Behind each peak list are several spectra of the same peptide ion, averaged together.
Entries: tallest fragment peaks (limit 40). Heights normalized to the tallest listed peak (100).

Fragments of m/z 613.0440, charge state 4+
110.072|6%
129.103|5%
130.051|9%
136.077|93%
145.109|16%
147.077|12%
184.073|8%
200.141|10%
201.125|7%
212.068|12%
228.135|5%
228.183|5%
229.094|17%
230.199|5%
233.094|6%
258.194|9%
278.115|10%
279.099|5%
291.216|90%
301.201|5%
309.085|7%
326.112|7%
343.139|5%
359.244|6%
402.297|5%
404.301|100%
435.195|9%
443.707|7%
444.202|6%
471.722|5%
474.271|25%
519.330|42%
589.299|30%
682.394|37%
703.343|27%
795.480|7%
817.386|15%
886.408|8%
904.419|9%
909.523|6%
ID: [iTRAQ4plex]-LTDDNNSMNNNYNIYDIK[iTRAQ4plex]
Chance of being right: 0.99
Mods: an iTRAQ 4-plex tag on the N-terminus and an iTRAQ 4-plex tag on K18 | Molecular formula: C98[13C]6H161N27[15N]2O37S | Monoisotopic mass: 2448.1471 Da | Matched intensity: 83% | Order not fixed by the main ion series: M8-Y12
What each peak is:
ion	m/z
y_1	291.216
y_2	404.301
y_3	519.330
y_4	682.394
y_5	795.480
y_6	909.523
b_1	258.194
b_2	359.244
b_3	474.271
b_4	589.299
b_5	703.343
b_6	817.386
b_7	904.419
b_7-H2O	886.408
a_1	230.199
NI-CO internal	200.141
NI internal	228.135
NN internal	229.094
NY internal	278.115
YD internal	279.099
NNN internal	343.139
imm(Y)	136.077
intact tag	145.109

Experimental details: Sample: Plasmodium falciparum. Frag. method: HCD.